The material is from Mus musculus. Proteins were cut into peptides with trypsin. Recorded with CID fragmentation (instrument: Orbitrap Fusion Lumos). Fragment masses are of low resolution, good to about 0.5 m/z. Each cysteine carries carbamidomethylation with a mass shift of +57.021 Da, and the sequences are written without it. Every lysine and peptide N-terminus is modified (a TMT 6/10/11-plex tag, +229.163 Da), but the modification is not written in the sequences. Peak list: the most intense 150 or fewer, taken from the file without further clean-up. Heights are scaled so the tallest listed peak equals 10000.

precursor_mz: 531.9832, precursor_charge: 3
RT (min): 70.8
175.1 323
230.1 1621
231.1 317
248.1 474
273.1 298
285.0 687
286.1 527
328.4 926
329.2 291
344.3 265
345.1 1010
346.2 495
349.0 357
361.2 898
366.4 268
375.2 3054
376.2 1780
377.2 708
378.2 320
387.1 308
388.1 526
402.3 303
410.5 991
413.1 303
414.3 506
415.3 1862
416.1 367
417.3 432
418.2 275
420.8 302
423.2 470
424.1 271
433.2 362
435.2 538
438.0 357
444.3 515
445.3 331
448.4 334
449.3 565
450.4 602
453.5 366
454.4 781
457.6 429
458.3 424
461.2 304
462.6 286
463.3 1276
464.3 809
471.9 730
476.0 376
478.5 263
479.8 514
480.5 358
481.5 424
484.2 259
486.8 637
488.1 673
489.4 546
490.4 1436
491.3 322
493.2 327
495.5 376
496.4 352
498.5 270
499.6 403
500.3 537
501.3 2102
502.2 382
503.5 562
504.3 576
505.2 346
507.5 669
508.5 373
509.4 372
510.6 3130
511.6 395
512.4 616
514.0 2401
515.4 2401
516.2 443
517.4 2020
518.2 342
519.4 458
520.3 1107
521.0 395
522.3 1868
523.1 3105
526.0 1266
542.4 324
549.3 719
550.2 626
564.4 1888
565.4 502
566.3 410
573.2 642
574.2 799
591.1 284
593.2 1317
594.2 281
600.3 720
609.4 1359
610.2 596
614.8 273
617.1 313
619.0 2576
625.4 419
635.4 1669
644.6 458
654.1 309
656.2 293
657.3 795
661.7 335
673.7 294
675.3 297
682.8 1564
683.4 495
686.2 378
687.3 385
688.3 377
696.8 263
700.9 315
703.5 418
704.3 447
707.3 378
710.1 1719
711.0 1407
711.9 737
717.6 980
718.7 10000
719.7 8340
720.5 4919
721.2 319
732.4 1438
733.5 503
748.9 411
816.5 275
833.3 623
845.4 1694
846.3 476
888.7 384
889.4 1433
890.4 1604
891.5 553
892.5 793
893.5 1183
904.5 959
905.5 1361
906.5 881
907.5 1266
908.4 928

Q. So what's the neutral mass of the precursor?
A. Evaluating 3 × (m/z − 1.00728) gives 1592.928 Da.

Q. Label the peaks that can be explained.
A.
463.3 → y2 +SK
564.4 → y3 +T
635.4 → y4 +A
845.4 → y6 +PL
501.3 → y7²⁺ +R
609.4 → y9²⁺ +SE
593.2 → b3 +FSE
732.4 → b4-NH3
375.2 → y5²⁺ or b4²⁺
526.0 → precursor-H2O³⁺
594.2 → b3 isotope
733.5 → b4-NH3 isotope
846.3 → y6 isotope

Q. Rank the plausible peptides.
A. FSERPLATSK, 99%

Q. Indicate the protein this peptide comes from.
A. PR domain zinc finger protein 8 (Prdm8, Q8BZ97), residues 333 to 342.

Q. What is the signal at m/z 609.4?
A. m/z 609.4 is labelled y9²⁺, which refers to the last 9 residues (SERPLATSK), charge 2+.

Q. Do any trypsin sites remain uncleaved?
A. Missed cleavages: none.

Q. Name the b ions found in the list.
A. b3.